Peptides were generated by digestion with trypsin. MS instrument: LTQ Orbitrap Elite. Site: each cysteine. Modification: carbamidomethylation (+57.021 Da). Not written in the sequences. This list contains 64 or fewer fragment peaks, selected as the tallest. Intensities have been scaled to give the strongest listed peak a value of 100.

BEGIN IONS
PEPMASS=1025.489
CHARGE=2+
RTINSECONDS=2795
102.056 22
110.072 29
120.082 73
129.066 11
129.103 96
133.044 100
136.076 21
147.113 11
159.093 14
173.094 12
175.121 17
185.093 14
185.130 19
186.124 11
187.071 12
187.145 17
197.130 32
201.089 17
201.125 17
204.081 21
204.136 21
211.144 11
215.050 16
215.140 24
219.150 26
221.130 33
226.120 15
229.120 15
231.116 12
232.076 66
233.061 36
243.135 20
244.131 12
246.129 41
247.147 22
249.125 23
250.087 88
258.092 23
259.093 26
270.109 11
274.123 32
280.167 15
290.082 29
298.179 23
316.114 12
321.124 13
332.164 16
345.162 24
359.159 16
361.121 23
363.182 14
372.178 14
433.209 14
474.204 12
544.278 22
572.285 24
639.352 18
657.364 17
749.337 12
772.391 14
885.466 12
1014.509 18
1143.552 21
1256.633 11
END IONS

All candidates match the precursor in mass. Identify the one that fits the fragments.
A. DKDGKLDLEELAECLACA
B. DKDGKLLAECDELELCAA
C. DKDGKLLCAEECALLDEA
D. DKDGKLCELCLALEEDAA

Result: A, DKDGKLDLEELAECLACA. Matched b and y fragment ions: 12 for A, 5 for B, 4 for C and 4 for D.

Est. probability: 0.99
Fragment matches: 102.06 -> immonium E, 133.04 -> immonium C(cam), 226.12 -> b2-H2O, 232.08 -> y2-H2O, 244.13 -> b2, 250.09 -> y2, 321.12 -> y3, 359.16 -> b3, 544.28 -> b5, 572.29 -> b10 2+, 639.35 -> b6-H2O, 657.36 -> b6, 772.39 -> b7, 885.47 -> b8, 1014.51 -> b9, 1143.55 -> b10, 1256.63 -> b11